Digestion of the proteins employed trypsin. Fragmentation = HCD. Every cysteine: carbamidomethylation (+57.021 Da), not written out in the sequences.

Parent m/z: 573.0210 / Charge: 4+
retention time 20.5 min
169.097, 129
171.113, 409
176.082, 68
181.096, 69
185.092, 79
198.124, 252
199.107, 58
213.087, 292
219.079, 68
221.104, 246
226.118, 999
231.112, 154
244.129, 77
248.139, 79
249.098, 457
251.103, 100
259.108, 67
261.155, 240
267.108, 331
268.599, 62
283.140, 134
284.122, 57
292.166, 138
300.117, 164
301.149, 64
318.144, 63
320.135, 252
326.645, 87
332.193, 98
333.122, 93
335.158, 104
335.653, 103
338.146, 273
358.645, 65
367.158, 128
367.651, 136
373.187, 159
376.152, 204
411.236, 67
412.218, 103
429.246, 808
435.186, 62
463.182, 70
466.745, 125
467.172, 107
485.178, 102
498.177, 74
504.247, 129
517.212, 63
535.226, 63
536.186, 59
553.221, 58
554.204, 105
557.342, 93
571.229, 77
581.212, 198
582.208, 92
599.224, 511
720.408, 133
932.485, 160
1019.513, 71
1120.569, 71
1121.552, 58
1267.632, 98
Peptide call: EHAM(+15.99)NPTPQFTSPDYKPANK
Match confidence: 99%
Other possibilities: none
Modifications: oxidation on M4 | Molecular formula: C100H149N27O33S | Theoretical neutral mass: 2288.0532 Da | Explained intensity: 79% | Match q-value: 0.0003 | Observed mass: 2288.055 Da | Residues whose order the peaks leave open: E1-H2, P6-Q9, P13-D14, N19-K20
Labelled peaks:
169.097, 129 internal PA
171.113, 409 internal PT-28
176.082, 68 unassigned
181.096, 69 internal PT-18
185.092, 79 internal SP
198.124, 252 internal PQ-28
199.107, 58 internal PT
213.087, 292 internal PD
219.079, 68 internal AM(+15.99)
221.104, 246 unassigned
226.118, 999 internal PQ
231.112, 154 unassigned
244.129, 77 y2-17
248.139, 79 unassigned
249.098, 457 b2-18
251.103, 100 unassigned
259.108, 67 unassigned
261.155, 240 y2
267.108, 331 b2
268.599, 62 unassigned
283.140, 134 internal PAN
284.122, 57 unassigned
292.166, 138 internal YK
300.117, 164 b5(2+)
301.149, 64 unassigned
318.144, 63 unassigned
320.135, 252 b3-18
326.645, 87 unassigned
332.193, 98 y3
333.122, 93 internal AM(+15.99)N
335.158, 104 unassigned
335.653, 103 unassigned
338.146, 273 b3
358.645, 65 unassigned
367.158, 128 unassigned
367.651, 136 unassigned
373.187, 159 internal PQF
376.152, 204 internal PDY
411.236, 67 y4-18
412.218, 103 y4-17
429.246, 808 y4
435.186, 62 unassigned
463.182, 70 internal SPDY
466.745, 125 y8(2+)
467.172, 107 b4-18
485.178, 102 b4
498.177, 74 unassigned
504.247, 129 internal PDYK
517.212, 63 unassigned
535.226, 63 b5-64
536.186, 59 unassigned
553.221, 58 unassigned
554.204, 105 unassigned
557.342, 93 y5
571.229, 77 a5
581.212, 198 b5-18
582.208, 92 unassigned
599.224, 511 b5
720.408, 133 y6
932.485, 160 y8
1019.513, 71 y9
1120.569, 71 y10
1121.552, 58 unassigned
1267.632, 98 y11